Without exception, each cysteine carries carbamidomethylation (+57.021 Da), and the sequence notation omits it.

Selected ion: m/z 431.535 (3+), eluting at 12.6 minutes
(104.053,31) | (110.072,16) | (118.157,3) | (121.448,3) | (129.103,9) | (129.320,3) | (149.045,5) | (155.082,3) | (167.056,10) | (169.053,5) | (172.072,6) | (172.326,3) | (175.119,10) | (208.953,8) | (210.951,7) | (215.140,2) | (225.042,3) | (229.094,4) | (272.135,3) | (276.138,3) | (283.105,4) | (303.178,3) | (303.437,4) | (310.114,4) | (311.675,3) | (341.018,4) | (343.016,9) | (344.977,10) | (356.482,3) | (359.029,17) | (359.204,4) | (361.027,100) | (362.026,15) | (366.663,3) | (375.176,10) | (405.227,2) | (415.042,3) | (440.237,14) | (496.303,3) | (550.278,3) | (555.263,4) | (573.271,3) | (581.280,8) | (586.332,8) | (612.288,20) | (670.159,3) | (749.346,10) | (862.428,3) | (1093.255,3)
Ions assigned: y1 (175.119), y2 (303.178), y3 (440.237), y4 (555.263), y5 (612.288), y6 (749.346), y6++ (375.176), y7 (862.428), y11++ (581.280), y6-NH3++ (366.663), internal GNG (229.094), internal HGD (310.114), imm. M (104.053), imm. H (110.072)
Candidate: MGNGALHGDHQR
Confidence: 99%
Elemental formula: C51H81N21O17S
Theoretical neutral mass: 1291.5840 Da
Share of listed intensity explained: 34%
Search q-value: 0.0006
Source protein: Complement C1q tumor necrosis factor-related protein 3 (C1QTNF3, Q9BXJ4)
Location: 222-233
Taxon: Homo sapiens
Observed mass: 1291.583 Da
Order not fixed by the main ion series: G2-A5

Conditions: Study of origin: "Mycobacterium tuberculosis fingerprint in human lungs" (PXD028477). The study's record names Homo sapiens and Mycobacterium tuberculosis H37Rv. The sample: material: exhaled breath condensate; extract: total protein, trypsin digest. The peptides come from proteins digested with trypsin. Source instrument: Q Exactive HF-X.